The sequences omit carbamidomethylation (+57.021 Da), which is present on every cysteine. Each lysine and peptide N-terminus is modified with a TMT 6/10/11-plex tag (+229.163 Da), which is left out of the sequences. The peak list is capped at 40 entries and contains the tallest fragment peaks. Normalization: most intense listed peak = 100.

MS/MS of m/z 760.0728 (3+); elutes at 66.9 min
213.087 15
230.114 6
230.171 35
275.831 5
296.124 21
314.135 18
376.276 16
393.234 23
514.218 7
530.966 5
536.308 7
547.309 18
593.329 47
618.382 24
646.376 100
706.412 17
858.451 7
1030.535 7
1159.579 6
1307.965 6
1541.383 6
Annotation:
m/z 213.087: int(PD)
m/z 230.114: int(TQ)
m/z 230.171: intact tag
m/z 296.124: int(PDT-H2O)
m/z 314.135: int(PDT)
m/z 376.276: y1+
m/z 393.234: b1+
m/z 514.218: int(PDTAE)
m/z 536.308: y2+
m/z 547.309: b3+
m/z 593.329: y3+
m/z 618.382: a4+
m/z 646.376: b4+
m/z 706.412: y4+
m/z 858.451: b6+
m/z 1030.535: b8+
m/z 1159.579: b9+
Best match: YPGVPDTAEAITQLGCK - confident, 99%
PTMs: only the fixed ones | Elemental formula: C95[13C]8H166N22[15N]2O31S | Theoretical neutral mass: 2277.2081 Da | Mass error: -5.0 ppm | Explained intensity: 94% | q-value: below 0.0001 | Protein: Uncharacterized protein LOC569993 (zgc:162944, B0UYN4) | Position in protein: 161-177 | Organism: Danio rerio | Residues the ladder does not order: P2-G3, P5-D6, T7-A8, A10-Q13

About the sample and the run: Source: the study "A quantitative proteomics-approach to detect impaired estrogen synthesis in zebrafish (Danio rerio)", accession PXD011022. The sample comes from Danio rerio. Sample details: material: testis; time: 21 days exposure. The proteins underwent trypsin digestion. Which instrument? Q Exactive.